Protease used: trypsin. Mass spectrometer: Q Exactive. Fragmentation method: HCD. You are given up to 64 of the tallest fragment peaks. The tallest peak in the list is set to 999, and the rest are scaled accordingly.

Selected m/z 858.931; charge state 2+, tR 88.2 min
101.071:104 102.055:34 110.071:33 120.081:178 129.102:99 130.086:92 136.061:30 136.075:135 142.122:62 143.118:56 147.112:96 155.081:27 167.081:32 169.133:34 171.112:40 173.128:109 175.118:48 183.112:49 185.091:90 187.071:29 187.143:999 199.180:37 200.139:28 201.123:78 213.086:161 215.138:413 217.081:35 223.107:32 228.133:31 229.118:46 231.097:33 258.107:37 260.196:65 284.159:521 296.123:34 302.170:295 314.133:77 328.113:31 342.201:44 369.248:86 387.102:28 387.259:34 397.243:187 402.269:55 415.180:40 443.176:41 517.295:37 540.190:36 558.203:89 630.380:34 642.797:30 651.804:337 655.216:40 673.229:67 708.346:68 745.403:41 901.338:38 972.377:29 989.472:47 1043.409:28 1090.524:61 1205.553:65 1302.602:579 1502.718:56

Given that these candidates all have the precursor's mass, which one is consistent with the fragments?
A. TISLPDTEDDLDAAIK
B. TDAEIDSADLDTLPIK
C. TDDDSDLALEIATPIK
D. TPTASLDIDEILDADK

Answer: A (TISLPDTEDDLDAAIK). Matched ions (b and y): 15 for A, 3 for B, 3 for C and 1 for D.

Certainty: 99%
Peak assignments: y1 at 147.112, y2 at 260.196, y4 at 402.269, y5 at 517.295, y6 at 630.380, y7 at 745.403, y9 at 989.472, y10 at 1090.524, y11 at 1205.553, y12 at 1302.602, y12(2+) at 651.804, y13(2+) at 708.346, y14 at 1502.718, b2 at 215.138, b3 at 302.170, y1-H2O at 129.102, y1-NH3 at 130.086, y12-H2O(2+) at 642.797, b3-H2O at 284.159, b4-H2O at 397.243, a2 at 187.143, internal IS-CO at 173.128, internal IS-H2O at 183.112, internal PD-CO at 185.091, internal DA at 187.071, internal IS at 201.123, internal PD at 213.086, internal DT at 217.081, internal DL at 229.118, internal TE at 231.097, internal DAA at 258.107, internal PDT-H2O at 296.123, internal PDT at 314.133, internal DLDA at 415.180, internal PDTE at 443.176, internal PDTED at 558.203, internal PDTEDD at 673.229, E immonium at 102.055